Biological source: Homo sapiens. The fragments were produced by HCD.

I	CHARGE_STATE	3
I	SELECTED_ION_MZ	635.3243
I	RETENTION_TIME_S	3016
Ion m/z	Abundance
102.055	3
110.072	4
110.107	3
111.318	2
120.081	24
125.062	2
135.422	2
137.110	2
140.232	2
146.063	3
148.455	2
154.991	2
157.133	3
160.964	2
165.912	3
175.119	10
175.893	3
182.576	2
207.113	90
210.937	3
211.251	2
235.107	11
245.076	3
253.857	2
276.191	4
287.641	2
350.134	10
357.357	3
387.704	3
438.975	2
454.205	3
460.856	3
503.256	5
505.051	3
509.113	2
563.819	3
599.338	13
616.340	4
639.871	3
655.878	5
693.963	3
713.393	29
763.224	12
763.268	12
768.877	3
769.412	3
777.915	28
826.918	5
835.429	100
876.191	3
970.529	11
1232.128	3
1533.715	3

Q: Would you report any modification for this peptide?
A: No modification to report.

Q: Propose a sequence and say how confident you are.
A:
1. SFDEDLARPSGLLAQER, 99%

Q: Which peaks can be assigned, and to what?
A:
- 835.429: y15(2+)
- 207.113: a2
- 713.393: y13(2+)
- 777.915: y14(2+)
- 120.081: immonium F
- 599.338: y11(2+)
- 970.529: y9
- 235.107: b2
- 175.119: y1
- 350.134: b3
- 655.878: y12(2+)
- 826.918: y15-17(2+)
- 503.256: y4
- 616.340: y5
- 102.055: immonium E
- 563.819: y10(2+)
- 245.076: DE internal

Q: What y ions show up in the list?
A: y1, y4, y5, y9, y10, y11, y12, y13, y14 and y15.